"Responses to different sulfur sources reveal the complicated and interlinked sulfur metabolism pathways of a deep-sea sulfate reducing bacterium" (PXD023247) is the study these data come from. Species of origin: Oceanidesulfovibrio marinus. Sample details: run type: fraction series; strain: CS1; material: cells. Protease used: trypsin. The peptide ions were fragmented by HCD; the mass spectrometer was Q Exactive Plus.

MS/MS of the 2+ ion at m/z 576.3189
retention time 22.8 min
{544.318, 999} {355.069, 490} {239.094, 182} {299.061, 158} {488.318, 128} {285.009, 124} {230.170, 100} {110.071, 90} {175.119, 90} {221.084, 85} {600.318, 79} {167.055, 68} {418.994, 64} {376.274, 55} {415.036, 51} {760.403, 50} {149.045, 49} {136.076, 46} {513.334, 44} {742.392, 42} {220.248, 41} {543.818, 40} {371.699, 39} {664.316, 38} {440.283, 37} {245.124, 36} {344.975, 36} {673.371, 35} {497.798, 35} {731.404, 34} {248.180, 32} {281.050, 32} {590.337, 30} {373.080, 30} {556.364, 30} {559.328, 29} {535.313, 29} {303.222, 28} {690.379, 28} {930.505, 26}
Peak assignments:
175.12,y1
488.32,y4
664.32,b4
245.12,y2-NH3
600.32,b4-CH4SO
303.22,a1
544.32,p-CH4SO++
230.17,whole tag
Peptide: [+229.1629]-TM[+15.9949]ADLLSR
Chance of being right: 0.90
Modifications: a TMT 6/10/11-plex tag on the N-terminus and oxidation on M2
Monoisotopic mass: 1150.6219 Da
Error: +1.2 ppm
Share of listed intensity explained: 41%
Backbone bonds with an ion: 2 of 7
Measured neutral mass: 1150.623 Da
Stretches of unproven order: T1-D4, L5-S7